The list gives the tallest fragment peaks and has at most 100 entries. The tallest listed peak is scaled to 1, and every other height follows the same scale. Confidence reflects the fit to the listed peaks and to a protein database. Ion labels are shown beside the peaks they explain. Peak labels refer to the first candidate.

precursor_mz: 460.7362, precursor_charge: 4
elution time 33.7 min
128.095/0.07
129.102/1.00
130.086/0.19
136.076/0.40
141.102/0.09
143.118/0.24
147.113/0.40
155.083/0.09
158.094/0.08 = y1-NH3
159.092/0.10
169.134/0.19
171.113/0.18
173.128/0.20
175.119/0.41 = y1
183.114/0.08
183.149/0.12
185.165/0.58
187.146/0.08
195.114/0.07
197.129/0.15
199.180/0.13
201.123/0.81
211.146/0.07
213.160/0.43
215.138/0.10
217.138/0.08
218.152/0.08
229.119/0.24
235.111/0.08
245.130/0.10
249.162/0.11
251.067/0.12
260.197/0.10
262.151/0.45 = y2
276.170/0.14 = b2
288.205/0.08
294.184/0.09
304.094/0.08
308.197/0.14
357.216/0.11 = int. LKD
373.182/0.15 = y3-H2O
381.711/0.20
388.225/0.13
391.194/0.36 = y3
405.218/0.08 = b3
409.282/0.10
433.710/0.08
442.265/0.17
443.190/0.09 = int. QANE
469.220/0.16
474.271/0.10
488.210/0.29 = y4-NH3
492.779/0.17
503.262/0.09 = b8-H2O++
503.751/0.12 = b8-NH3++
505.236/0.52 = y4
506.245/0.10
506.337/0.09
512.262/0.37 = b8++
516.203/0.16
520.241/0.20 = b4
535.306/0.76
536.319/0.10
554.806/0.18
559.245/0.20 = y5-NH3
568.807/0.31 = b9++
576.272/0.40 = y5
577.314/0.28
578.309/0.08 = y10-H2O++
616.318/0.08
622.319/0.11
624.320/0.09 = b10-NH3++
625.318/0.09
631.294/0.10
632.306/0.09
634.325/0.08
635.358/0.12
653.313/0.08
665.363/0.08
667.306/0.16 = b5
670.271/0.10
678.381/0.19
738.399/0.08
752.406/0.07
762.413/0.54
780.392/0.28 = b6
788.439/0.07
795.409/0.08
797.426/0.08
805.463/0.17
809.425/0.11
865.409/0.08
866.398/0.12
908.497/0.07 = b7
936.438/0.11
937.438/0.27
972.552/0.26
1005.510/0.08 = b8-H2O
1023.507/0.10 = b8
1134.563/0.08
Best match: KFEDFLKDIQANESR
Conf.: confident, 99%
Modified residues: none
Formula: C81H126N22O27
Theoretical neutral mass: 1838.9163 Da
Precursor mass error: -0.3 ppm
Matched intensity: 29%
Bonds covered: 13 of 14
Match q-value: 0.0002
Order not fixed by the main ion series: K1-F2
Probable co-eluting peptide: IVVPPLPGDAFKK, 3+, precursor 460.95. Ions: y1 (147.11) | b2 (213.16) | b4 (409.28) | b5 (506.34) | y6 (665.36) | y7 (762.41) | y9 (972.55)

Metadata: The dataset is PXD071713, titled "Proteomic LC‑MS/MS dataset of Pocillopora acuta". The biological material was derived from Pocillopora acuta. The sample: material: whole larvae (pool of 10); time: stage 4 settler. Enzyme: trypsin. Instrument: Q Exactive HF, HCD.